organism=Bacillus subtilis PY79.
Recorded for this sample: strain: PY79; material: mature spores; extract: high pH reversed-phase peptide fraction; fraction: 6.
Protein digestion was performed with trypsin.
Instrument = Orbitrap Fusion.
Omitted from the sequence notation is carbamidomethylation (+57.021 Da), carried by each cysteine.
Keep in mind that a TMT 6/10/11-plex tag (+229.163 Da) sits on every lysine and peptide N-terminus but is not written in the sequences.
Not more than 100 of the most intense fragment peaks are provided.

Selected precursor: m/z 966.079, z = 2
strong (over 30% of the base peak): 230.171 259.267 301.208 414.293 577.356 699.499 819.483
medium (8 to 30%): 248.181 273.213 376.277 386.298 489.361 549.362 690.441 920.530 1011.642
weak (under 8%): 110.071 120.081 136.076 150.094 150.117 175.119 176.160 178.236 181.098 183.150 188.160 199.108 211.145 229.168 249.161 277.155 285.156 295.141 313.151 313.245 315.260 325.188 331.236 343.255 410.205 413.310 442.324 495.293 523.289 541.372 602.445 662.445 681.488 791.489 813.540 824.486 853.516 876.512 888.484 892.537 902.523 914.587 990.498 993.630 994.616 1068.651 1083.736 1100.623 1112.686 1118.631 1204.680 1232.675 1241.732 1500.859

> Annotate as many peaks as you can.
y1 (376.277) | y2 (489.361) | y3 (602.445) | y4 (699.499) | y5 (813.540) | y6 (914.587) | y7 (1011.642) | y8 (1112.686) | y9 (1241.732) | b1 (301.208) | b2 (414.293) | b3 (577.356) | b4 (690.441) | b5 (819.483) | b6 (920.530) | b8 (1118.631) | b9 (1232.675) | y4-18 (681.488) | y7-18 (993.630) | y7-17 (994.616) | y11-17 (1500.859) | b6-18 (902.523) | b8-18 (1100.623) | a1 (273.213) | a2 (386.298) | a3 (549.362) | a4 (662.445) | a5 (791.489) | a6 (892.537) | a9 (1204.680) | int TP-18 (181.098) | int PL-28 (183.150) | int TP (199.108) | int PL (211.145) | int IY-28 (249.161) | int IY (277.155) | int PTN-18 (295.141) | int PTN (313.151) | int NPL (325.188) | int PTNP (410.205) | int PTNPL (523.289) | imm(Y) (136.076) | tag ion (230.171)

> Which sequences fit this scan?
#1 AIYIETPTNPLLK (highly likely, 90%)

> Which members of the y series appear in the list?
y1, y2, y3, y4, y5, y6, y7, y8 and y9.